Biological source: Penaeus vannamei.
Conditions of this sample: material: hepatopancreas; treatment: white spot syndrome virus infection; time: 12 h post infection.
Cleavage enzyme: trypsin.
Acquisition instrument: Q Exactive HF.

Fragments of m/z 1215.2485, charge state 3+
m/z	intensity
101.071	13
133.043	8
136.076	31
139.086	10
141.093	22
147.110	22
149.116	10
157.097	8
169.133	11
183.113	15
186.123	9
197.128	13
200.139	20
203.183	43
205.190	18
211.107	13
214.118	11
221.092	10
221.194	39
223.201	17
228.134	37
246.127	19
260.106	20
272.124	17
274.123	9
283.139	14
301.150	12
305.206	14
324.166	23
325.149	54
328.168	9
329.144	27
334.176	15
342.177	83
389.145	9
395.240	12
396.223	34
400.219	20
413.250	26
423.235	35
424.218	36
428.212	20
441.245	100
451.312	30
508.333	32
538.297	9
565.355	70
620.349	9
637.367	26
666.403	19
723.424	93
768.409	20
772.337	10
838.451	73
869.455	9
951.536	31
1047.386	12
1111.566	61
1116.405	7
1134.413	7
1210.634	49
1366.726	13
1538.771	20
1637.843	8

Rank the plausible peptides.
QVNVPVMTNNDC(cam)DSVYGIVGDGVVC(cam)IDGTGGK(itraq8) (99%)

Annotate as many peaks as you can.
a1 = 101.071, immonium C(cam) = 133.043, immonium Y = 136.076, int VG = 157.097, int VP-28 = 169.133, int VN-28 = 186.123, int VP = 197.128, a2 = 200.139, b2-17 = 211.107, int VN = 214.118, int YG = 221.092, b2 = 228.134, int C(cam)I-28 = 246.127, int VC(cam) = 260.106, int VGD = 272.124, int C(cam)I = 274.123, b3-18 = 324.166, b3-17 = 325.149, int PVM = 328.168, int VGDG = 329.144, int YGI = 334.176, b3 = 342.177, int C(cam)ID = 389.145, a4 = 413.250, b4-18 = 423.235, b4-17 = 424.218, b4 = 441.245, y1 = 451.312, y2 = 508.333, b5 = 538.297, y3 = 565.355, b6-17 = 620.349, b6 = 637.367, y4 = 666.403, y5 = 723.424, b7 = 768.409, y6 = 838.451, b8 = 869.455, y7 = 951.536, y8 = 1111.566, y9 = 1210.634, y11 = 1366.726, y13 = 1538.771, y14 = 1637.843